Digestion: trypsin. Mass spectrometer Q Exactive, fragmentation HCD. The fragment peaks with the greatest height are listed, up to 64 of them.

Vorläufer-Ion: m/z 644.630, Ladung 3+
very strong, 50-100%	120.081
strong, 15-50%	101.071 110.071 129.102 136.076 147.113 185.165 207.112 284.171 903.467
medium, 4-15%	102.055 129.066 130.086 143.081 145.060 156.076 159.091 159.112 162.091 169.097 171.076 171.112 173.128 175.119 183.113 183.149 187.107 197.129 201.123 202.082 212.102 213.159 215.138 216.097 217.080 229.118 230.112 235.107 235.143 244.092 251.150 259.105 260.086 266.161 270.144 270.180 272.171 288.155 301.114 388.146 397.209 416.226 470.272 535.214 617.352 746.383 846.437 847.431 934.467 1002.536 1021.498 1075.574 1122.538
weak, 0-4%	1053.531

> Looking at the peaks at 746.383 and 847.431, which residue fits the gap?
The observed gap, 101.048, agrees with the residue mass of threonine (T), 101.048.

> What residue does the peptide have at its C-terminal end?
Lysine, i.e. K.

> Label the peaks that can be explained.
mz,ion
147.11,y1
284.17,y2
470.27,y4
746.38,y6
847.43,y7
934.47,y8
1021.50,y9
1122.54,y10
235.11,b2
535.21,b5
129.10,y1-H2O
130.09,y1-NH3
266.16,y2-H2O
207.11,a2
260.09,internal SGD
301.11,internal GDQ
388.15,internal SGDQ
101.07,imm. Q
102.06,imm. E
110.07,imm. H
120.08,imm. F

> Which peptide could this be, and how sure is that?
FSGDQFQTSSTEFSVHK
How sure: high

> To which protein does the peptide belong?
Receptor mediated endocytosis 8, isoform A (Rme-8, A1Z7S0), residues 226 to 242; it is shared, with other genes numbering 1.